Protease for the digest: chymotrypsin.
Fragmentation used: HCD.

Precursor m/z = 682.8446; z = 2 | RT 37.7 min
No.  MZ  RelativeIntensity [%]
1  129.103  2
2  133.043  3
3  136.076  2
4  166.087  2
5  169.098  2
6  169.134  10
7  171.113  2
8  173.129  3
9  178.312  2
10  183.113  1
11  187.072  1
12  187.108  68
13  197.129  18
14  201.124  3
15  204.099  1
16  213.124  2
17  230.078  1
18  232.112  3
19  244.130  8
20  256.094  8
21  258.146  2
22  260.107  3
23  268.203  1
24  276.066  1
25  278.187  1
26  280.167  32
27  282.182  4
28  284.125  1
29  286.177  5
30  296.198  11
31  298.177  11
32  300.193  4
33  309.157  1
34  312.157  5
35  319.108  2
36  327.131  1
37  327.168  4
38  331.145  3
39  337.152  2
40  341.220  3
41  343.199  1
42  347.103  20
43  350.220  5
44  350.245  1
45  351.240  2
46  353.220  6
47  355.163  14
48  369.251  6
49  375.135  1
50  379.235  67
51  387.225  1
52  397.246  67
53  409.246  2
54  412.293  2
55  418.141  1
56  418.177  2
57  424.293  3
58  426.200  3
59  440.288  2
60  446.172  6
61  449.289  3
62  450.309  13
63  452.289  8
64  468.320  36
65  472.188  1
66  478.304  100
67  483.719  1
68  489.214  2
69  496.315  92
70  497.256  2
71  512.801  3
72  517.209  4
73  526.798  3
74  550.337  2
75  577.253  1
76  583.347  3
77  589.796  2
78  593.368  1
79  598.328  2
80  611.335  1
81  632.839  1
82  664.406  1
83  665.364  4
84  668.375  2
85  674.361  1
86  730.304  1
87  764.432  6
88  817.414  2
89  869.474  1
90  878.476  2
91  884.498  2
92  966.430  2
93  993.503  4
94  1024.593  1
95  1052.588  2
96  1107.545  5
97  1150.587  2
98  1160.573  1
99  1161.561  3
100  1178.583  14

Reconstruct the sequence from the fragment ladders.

The precursor m/z of 682.8446 at charge 2+ translates to a neutral mass of 1363.675 Da.

b series (read from the N-terminus; start 1.007, a proton):
b? 350.220: +349.213 = residues left unassigned
b? 449.289: +99.069 = V
b? 550.337: +101.048 = T
b? 665.364: +115.027 = D
b? 764.432: +99.068 = V
b? 878.476: +114.044 = N
b? 993.503: +115.027 = D
b? 1107.545: +114.042 = N
b? 1178.583: +71.038 = A
What remains between the final b ion and the whole peptide (MH+, less water)? 168.09 = a gap that fits A + P (order open)

What the steps support is [349.213 Da]VTDVNDNA[168.09 Da]; they leave the rest open.

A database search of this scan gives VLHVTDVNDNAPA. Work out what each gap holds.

- VLH: calculated 349.211, observed 349.213
- PA: calculated 168.090, observed 168.09
Peptide mass: 1363.673 Da (calculated).

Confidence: confident
Assigned peaks: 187.108 = y2, 258.146 = y3, 350.220 = b3, 449.289 = b4, 550.337 = b5, 665.364 = b6, 764.432 = b7, 878.476 = b8, 993.503 = b9, 497.256 = b9 2+, 1107.545 = b10, 1178.583 = b11, 589.796 = b11 2+, 169.098 = y2-H2O, 355.163 = y4-NH3, 1160.573 = b11-H2O, 1161.561 = b11-NH3, 1150.587 = a11